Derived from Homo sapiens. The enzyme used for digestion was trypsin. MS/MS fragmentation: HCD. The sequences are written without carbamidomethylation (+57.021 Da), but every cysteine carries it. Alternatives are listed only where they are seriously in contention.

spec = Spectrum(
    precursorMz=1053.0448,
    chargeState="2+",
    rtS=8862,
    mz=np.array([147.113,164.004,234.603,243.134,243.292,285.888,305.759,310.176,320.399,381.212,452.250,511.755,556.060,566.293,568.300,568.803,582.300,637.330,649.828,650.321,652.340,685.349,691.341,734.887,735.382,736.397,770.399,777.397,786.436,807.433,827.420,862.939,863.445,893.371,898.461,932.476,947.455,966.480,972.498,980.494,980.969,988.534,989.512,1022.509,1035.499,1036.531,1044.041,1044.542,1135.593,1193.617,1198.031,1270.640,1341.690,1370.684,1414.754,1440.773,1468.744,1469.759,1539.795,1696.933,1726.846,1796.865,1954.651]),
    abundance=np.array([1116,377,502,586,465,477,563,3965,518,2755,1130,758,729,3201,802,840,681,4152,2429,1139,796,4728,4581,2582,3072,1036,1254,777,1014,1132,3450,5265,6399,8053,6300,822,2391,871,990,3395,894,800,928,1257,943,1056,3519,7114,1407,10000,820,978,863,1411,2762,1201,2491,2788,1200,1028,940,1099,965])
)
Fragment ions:
y1	147.113
y2	310.176
y3	381.212
y4	452.250
y5	566.293
y6	637.330
y7	736.397
y8	807.433
y13	1414.754
y17 2+	988.534
b2	243.134
b5	691.341
b8	1022.509
b9	1135.593
b9 2+	568.300
b10 2+	649.828
b11 2+	685.349
b12	1468.744
b12 2+	734.887
b13	1539.795
b13 2+	770.399
b14 2+	827.420
b15 2+	862.939
b16 2+	898.461
parent-H2O 2+	1044.041
parent-NH3 2+	1044.542
PHLYA internal	582.300
b9 2+ isotope	568.803
b12 2+ isotope	735.382
b15 2+ isotope	863.445
b12 isotope	1469.759
Match: ELYERPPHLYAVANAAYK
Probability correct: 99%
Could also be: nothing close
Precursor error: +0.4 ppm | Share of listed intensity explained: 64% | Bond coverage: 13 of 17 | Precursor neutral mass: 2104.075 Da | Order not fixed by the main ion series: Y3-R5, P6-H8